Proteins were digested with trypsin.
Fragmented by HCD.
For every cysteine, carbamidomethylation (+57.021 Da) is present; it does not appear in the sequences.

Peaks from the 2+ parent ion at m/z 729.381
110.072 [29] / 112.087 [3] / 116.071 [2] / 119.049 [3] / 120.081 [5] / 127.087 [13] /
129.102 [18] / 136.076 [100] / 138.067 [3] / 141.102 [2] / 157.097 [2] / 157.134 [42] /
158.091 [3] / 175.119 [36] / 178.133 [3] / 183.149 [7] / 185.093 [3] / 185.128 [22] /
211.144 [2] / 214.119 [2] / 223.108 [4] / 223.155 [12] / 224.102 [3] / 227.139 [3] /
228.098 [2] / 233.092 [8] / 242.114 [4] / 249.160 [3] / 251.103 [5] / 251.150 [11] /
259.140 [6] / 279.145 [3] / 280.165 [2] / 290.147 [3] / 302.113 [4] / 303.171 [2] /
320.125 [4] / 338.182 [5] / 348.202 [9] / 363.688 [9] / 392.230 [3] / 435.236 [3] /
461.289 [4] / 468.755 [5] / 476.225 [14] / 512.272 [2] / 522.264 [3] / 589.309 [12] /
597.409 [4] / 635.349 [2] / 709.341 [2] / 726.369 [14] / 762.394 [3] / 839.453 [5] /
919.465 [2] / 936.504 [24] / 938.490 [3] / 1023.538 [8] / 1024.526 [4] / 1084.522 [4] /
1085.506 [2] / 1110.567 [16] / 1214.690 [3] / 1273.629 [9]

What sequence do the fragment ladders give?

The precursor sits at m/z 729.381 with charge 2+, so the neutral mass is 1456.747 Da.

y fragments, read from the C-terminus, starting with one water and one proton (19.018):
y1 175.119: +156.101 = R
y2 290.147: +115.028 = D
y3 476.225: +186.078 = W
y4 589.309: +113.084 = L/I
y5 726.369: +137.060 = H
y6 839.453: +113.084 = L/I
y7 936.504: +97.051 = P
y8 1023.538: +87.034 = S
y9 1110.567: +87.029 = S
y10 1273.629: +163.062 = Y
From: last y ion; to: whole peptide (MH+); difference: 184.13 = a mass that would fit A + L/I

The steps fix [184.13 Da]YSSPLHLWDR, where a mass stands for residues that they leave open. Read L as L or I.

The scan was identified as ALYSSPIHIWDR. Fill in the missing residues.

184.13 = AL (calculated 184.121)
The peptide's calculated mass is 1456.746 Da.

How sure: firm
Peak annotations:
Imm-H 110.072
Imm-R-NH3 112.087
Imm-Y 136.076
SP-CO internal 157.097
a2 157.134
y1-NH3 158.091
y1 175.119
PI-CO internal 183.149
SP internal 185.093
b2 185.128
PI internal 211.144
YS-CO internal 223.108
IH-CO internal 223.155
YS-H2O internal 233.092
YS internal 251.103
IH internal 251.150
y2 290.147
WD internal 302.113
PIH internal 348.202
SPIH internal 435.236
PIHI internal 461.289
y7++ 468.755
y3 476.225
y8++ 512.272
y4 589.309
y5-NH3 709.341
y5 726.369
PIHIWD internal 762.394
y6 839.453
y7 936.504
y8 1023.538
y9 1110.567
y10 1273.629